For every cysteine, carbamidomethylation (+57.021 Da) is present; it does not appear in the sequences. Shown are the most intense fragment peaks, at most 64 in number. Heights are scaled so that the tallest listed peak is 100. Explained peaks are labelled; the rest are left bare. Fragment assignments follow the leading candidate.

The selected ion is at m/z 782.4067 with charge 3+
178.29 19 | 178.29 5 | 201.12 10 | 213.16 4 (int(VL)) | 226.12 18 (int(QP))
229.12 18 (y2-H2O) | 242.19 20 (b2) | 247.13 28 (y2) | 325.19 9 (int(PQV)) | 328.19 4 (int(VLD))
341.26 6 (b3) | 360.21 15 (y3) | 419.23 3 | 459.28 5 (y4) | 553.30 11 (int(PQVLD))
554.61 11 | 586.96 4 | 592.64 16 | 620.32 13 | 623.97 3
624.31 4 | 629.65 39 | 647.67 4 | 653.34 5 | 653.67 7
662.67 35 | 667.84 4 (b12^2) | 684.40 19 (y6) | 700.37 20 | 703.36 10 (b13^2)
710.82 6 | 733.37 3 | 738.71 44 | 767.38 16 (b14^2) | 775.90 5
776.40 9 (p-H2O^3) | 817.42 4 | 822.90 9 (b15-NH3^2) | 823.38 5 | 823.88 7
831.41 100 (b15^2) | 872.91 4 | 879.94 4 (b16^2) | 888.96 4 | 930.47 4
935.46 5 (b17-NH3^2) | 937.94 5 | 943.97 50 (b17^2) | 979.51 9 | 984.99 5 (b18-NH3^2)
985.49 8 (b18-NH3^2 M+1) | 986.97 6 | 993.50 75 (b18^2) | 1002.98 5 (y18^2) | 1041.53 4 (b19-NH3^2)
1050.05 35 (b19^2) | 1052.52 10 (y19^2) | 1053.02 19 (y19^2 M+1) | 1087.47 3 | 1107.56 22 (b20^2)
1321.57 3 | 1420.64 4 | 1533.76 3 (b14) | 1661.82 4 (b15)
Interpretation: LKVYAGNEHNHAAQQPQVLDI [confident]
Modified residues: none
Elemental formula: C103H161N31O32
Calculated mass: 2344.1924 Da
Precursor error: +2.5 ppm
Matched intensity: 64%
Backbone bonds with an ion: 11 of 20
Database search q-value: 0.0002
From protein: Large ribosomal subunit protein uL13 (rplM, P0AA12)
Organism: Escherichia coli
Neutral mass: 2344.198 Da

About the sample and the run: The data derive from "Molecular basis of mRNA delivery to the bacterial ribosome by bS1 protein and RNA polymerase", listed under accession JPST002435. Source organism: Escherichia coli. Conditions of this sample: fraction: peptide SEC fraction 8. Digested with trypsin. Acquired on Orbitrap Fusion Lumos with HCD.